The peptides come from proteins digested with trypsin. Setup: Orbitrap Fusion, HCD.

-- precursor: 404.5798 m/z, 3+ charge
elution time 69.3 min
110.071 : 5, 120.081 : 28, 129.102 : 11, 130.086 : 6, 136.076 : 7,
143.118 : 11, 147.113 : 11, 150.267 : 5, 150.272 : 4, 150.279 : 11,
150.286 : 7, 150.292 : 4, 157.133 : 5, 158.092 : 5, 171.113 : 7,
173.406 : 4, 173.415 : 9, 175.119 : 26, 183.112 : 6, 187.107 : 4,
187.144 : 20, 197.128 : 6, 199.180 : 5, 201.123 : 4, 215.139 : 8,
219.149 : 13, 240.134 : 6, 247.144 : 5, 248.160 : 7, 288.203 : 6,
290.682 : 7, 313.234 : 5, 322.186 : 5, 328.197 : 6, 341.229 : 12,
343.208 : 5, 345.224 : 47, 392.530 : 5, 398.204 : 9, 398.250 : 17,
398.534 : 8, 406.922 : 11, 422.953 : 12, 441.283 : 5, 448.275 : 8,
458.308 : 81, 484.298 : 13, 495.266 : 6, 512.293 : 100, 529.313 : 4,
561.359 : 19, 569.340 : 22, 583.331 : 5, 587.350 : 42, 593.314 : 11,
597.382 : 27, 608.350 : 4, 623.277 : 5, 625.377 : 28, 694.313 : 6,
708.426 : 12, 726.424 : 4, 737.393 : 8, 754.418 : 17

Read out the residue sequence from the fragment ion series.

Neutral mass 1210.718 Da (precursor m/z 404.5798, 3+).

y-ion ladder, read starting at the C-terminus, from H2O plus a proton (19.018):
y1 175.119: +156.101 = R
y2 288.203: +113.084 = L/I
y3 345.224: +57.021 = G
y4 458.308: +113.084 = L/I
y5 587.350: +129.042 = E
From: last y ion; to: whole peptide (MH+); difference: 624.37 = a gap (residues unknown)

b ladder, read from the N-terminal end, beginning with a proton (1.007):
b? 341.229: +340.222 = a gap (residues unknown)
b? 398.250: +57.021 = G
b? 512.293: +114.043 = N
b? 625.377: +113.084 = L/I
b? 754.418: +129.041 = E

These singly charged ions give only part of the sequence: [gap 340.222]GNLELGLR. L is written for L/I.

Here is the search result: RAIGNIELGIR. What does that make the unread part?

The gap of 340.222 is RAI, calculated 340.222.
Whole peptide: calculated 1210.715 Da, measured 1210.718.

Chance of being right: 99%
Ion assignments: 512.293 (b5) | 458.308 (y4) | 345.224 (y3) | 587.350 (y5) | 625.377 (b6) | 597.382 (a6) | 175.119 (y1) | 569.340 (y5-H2O) | 754.418 (b7) | 398.250 (b4) | 484.298 (a5) | 341.229 (b3) | 143.118 (internal IG-CO) | 737.393 (b7-NH3) | 171.113 (internal IG) | 495.266 (b5-NH3) | 328.197 (y3-NH3) | 288.203 (y2) | 313.234 (a3) | 158.092 (y1-NH3) | 441.283 (y4-NH3) | 608.350 (b6-NH3) | 726.424 (a7)